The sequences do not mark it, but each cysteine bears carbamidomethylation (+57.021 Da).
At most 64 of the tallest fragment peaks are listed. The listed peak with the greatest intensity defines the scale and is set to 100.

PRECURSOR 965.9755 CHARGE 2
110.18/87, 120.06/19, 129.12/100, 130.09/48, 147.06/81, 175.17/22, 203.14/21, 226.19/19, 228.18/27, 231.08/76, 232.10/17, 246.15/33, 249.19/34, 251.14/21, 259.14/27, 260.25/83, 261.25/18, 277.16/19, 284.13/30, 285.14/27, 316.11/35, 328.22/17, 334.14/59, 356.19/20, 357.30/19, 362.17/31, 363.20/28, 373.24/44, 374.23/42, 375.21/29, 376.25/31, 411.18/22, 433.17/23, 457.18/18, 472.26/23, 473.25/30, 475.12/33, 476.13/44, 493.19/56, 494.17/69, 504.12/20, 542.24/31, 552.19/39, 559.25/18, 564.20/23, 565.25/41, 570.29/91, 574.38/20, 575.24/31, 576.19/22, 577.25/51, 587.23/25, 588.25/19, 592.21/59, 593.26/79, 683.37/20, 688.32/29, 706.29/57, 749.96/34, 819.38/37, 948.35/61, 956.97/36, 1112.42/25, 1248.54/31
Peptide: (+42.01)-AYGVHLGQEDLETTDLK
How sure: 0.85
Lower-ranked matches: anything else (0.15)
Mods: acetylation on the N-terminus | Chemical formula: C84H131N21O31 | Error: +2.3 ppm | Intensity explained: 48% | Cleavages seen: 12 of 16
Fragment assignments:
| m/z | ion |
|---|---|
| 147.06 | y1+ |
| 260.25 | y2+ |
| 375.21 | y3+ |
| 476.13 | y4+ |
| 577.25 | y5+ |
| 706.29 | y6+ |
| 819.38 | y7+ |
| 1248.54 | y11+ |
| 749.96 | y13++ |
| 277.16 | b2+ |
| 334.14 | b3+ |
| 433.17 | b4+ |
| 570.29 | b5+ |
| 683.37 | b6+ |
| 1112.42 | b10+ |
| 129.12 | y1-H2O+ |
| 559.25 | y5-H2O+ |
| 688.32 | y6-H2O+ |
| 587.23 | y10-H2O++ |
| 259.14 | b2-H2O+ |
| 316.11 | b3-H2O+ |
| 552.19 | b5-H2O+ |
| 249.19 | a2+ |
| 542.24 | a5+ |
| 956.97 | p-H2O++ |
| 110.18 | imm. H |

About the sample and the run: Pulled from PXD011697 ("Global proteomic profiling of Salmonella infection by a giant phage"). The biological source of the sample is Salmonella phage SPN3US. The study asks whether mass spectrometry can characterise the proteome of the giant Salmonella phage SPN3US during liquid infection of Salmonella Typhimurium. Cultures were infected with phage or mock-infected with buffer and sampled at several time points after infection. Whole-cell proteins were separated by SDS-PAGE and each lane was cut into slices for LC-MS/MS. Experimental condition: material: cells; medium: M9CA medium with glucose. Protease for the digest: trypsin. For these measurements the instrument was Orbitrap Fusion Lumos. Fragments were measured at unit resolution, so match them within 0.5 m/z.